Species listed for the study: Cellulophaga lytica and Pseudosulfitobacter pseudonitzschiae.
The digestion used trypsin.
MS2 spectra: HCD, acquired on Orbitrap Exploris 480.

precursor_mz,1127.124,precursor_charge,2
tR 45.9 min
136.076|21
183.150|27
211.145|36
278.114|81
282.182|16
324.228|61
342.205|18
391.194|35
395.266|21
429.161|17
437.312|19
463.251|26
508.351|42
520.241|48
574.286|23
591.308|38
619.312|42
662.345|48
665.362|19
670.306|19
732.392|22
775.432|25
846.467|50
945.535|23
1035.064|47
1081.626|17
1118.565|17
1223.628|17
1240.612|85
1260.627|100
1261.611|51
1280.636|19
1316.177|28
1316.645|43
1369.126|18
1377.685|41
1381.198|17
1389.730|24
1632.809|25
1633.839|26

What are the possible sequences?
AIPILLNEDTDLVALAQTGTGK
Probability: 99%

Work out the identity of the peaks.
282.182: b(3), 324.228: int(IPI), 395.266: b(4), 437.312: int(IPIL), 463.251: y(5), 508.351: b(5), 574.286: y(6)-NH3, 591.308: y(6), 662.345: y(7), 775.432: y(8), 846.467: y(9), 945.535: y(10), 1035.064: y(20)²⁺, 1389.730: y(14), 1632.809: y(16)
Probable second peptide in the scan: YNIEVIQPSEDIQNLFVHPSIYDANYGIK, charge 3, m/z 1127.24; its peaks: 278.114: b(2), 520.241: b(4), 619.312: b(5), 665.362: y(6), 732.392: b(6), 1377.685: y(12)